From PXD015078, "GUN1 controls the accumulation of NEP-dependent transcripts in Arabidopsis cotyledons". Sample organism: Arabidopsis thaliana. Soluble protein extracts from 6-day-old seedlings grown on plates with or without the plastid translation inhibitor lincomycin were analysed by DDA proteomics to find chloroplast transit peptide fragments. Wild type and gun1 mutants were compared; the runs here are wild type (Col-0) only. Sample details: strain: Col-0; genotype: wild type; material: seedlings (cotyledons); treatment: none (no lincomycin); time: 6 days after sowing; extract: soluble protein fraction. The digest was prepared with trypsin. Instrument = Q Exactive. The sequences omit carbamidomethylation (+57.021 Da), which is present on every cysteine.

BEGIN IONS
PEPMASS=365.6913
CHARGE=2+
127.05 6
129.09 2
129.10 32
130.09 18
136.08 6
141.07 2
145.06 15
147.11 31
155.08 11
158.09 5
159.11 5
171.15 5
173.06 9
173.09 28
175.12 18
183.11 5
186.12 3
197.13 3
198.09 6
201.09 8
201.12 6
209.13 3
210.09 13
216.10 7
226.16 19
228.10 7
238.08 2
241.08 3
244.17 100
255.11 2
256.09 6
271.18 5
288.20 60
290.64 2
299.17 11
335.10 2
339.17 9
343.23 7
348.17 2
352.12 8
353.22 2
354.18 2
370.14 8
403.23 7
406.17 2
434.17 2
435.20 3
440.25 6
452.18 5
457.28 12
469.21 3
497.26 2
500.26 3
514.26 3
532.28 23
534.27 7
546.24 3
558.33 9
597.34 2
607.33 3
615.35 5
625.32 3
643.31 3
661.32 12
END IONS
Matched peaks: 147.11 y1; 244.17 y2; 343.23 y3; 457.28 y4; 558.33 y5; 615.35 y6; 173.06 b2; 129.10 y1-H2O; 130.09 y1-NH3; 226.16 y2-H2O; 440.25 y4-NH3; 597.34 y6-H2O; 299.17 y6-H2O^2; 256.09 b3-H2O; 370.14 b4-H2O; 469.21 b5-H2O; 145.06 a2
Plausible peptides: {"DGTNVPK": "99%"}
Calculated mass: 729.3657 Da; Mass error: +3.2 ppm; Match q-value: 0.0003; Neutral mass: 729.368 Da; Stretches of unproven order: none